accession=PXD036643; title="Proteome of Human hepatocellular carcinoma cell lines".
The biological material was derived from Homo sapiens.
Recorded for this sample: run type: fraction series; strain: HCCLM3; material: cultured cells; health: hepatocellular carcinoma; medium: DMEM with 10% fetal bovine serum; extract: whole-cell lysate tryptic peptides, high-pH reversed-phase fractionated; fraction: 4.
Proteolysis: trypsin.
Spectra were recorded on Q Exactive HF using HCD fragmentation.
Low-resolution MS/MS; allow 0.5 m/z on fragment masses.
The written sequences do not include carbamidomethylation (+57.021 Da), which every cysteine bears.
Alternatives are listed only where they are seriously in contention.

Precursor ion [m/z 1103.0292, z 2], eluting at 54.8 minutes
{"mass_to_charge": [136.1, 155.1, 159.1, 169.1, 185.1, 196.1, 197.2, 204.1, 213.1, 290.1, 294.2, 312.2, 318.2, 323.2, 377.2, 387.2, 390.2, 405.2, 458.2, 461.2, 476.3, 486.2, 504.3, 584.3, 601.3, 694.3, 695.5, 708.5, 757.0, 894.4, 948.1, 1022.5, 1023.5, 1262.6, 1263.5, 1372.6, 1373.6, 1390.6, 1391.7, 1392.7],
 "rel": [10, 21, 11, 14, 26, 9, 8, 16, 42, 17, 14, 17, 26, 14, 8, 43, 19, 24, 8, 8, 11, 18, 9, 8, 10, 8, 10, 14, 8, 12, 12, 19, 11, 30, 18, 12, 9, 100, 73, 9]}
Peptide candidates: no reliable match